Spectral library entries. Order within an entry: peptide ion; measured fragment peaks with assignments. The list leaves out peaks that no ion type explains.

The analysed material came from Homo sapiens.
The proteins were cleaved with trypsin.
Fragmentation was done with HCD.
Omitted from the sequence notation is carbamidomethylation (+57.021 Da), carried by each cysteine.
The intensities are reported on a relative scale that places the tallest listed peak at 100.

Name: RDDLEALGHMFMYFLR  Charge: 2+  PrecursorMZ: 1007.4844
m_z: 110.07 | height: 11 | annotation: immonium H; m_z: 157.11 | height: 8 | annotation: y1-H2O; m_z: 175.12 | height: 46 | annotation: y1; m_z: 272.13 | height: 31 | annotation: b2; m_z: 370.13 | height: 16 | annotation: b3-NH3; m_z: 387.16 | height: 100 | annotation: b3; m_z: 500.25 | height: 8 | annotation: b4; m_z: 504.25 | height: 18 | annotation: b9++; m_z: 569.77 | height: 17 | annotation: b10++; m_z: 598.33 | height: 6 | annotation: y4;
m_z: 601.29 | height: 7 | annotation: a5; m_z: 612.26 | height: 11 | annotation: b5-NH3; m_z: 629.29 | height: 34 | annotation: b5; m_z: 643.30 | height: 24 | annotation: b11++; m_z: 683.30 | height: 6 | annotation: b6-NH3; m_z: 700.32 | height: 12 | annotation: b6; m_z: 708.82 | height: 17 | annotation: b12++; m_z: 790.36 | height: 14 | annotation: b13++; m_z: 813.41 | height: 13 | annotation: b7; m_z: 863.89 | height: 8 | annotation: b14++;
m_z: 870.43 | height: 17 | annotation: b8; m_z: 876.44 | height: 8 | annotation: y6; m_z: 990.47 | height: 9 | annotation: b9-NH3; m_z: 998.49 | height: 20 | annotation: parent-H2O++; m_z: 998.98 | height: 89 | annotation: parent-NH3++; m_z: 1144.54 | height: 8 | annotation: y8; m_z: 1201.56 | height: 17 | annotation: y9; m_z: 1314.64 | height: 8 | annotation: y10; m_z: 1385.68 | height: 22 | annotation: y11; m_z: 1514.73 | height: 6 | annotation: y12;
m_z: 1627.81 | height: 30 | annotation: y13; m_z: 1742.83 | height: 9 | annotation: y14; m_z: 1839.85 | height: 8 | annotation: b15; m_z: 1840.86 | height: 10 | annotation: b15 isotope
Conf.: 99%

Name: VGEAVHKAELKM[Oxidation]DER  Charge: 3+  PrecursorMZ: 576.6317
m_z: 129.10 | height: 23 | annotation: a2; m_z: 157.10 | height: 23 | annotation: b2; m_z: 175.12 | height: 14 | annotation: y1; m_z: 258.11 | height: 14 | annotation: int. GEA; m_z: 266.16 | height: 10 | annotation: int. HK; m_z: 286.14 | height: 15 | annotation: b3; m_z: 304.16 | height: 100 | annotation: y2; m_z: 357.18 | height: 19 | annotation: b4; m_z: 404.21 | height: 22 | annotation: y6++; m_z: 502.23 | height: 14 | annotation: y4-CH4SO;
m_z: 524.60 | height: 10 | annotation: y13+++; m_z: 543.61 | height: 34 | annotation: y14+++; m_z: 543.94 | height: 38 | annotation: y14+++ isotope; m_z: 555.30 | height: 44 | annotation: parent-CH4SO+++; m_z: 566.22 | height: 16 | annotation: y4; m_z: 568.29 | height: 14 | annotation: y9++; m_z: 604.82 | height: 18 | annotation: y10-CH4SO++; m_z: 636.82 | height: 40 | annotation: y10++; m_z: 686.36 | height: 21 | annotation: y11++; m_z: 689.88 | height: 11 | annotation: y12-CH4SO++;
m_z: 694.32 | height: 9 | annotation: y5; m_z: 712.87 | height: 24 | annotation: b13++; m_z: 721.88 | height: 29 | annotation: y12++; m_z: 782.91 | height: 29 | annotation: y14-CH4SO++; m_z: 786.40 | height: 21 | annotation: y13++; m_z: 814.91 | height: 68 | annotation: y14++; m_z: 921.48 | height: 13 | annotation: b9; m_z: 943.49 | height: 11 | annotation: y8-CH4SO; m_z: 1007.48 | height: 16 | annotation: y8; m_z: 1135.58 | height: 10 | annotation: y9
Conf.: 99%

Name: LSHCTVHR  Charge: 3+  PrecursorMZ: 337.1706
m_z: 110.07 | height: 97 | annotation: immonium H; m_z: 156.59 | height: 9 | annotation: y2++; m_z: 173.13 | height: 12 | annotation: a2; m_z: 175.12 | height: 49 | annotation: y1; m_z: 197.10 | height: 18 | annotation: int. SH-CO; m_z: 201.12 | height: 6 | annotation: b2; m_z: 207.09 | height: 9 | annotation: int. SH-H2O; m_z: 225.10 | height: 75 | annotation: int. SH; m_z: 270.46 | height: 20 | annotation: y6+++; m_z: 295.15 | height: 7 | annotation: y2-NH3;
m_z: 298.09 | height: 7 | annotation: int. HC; m_z: 299.48 | height: 10 | annotation: y7+++; m_z: 312.18 | height: 41 | annotation: y2; m_z: 385.13 | height: 9 | annotation: int. SHC; m_z: 405.19 | height: 42 | annotation: y6++; m_z: 411.24 | height: 16 | annotation: y3; m_z: 439.70 | height: 6 | annotation: y7-H2O++; m_z: 448.71 | height: 37 | annotation: y7++; m_z: 512.29 | height: 34 | annotation: y4; m_z: 655.29 | height: 7 | annotation: y5-NH3;
m_z: 672.32 | height: 100 | annotation: y5
Conf.: 99%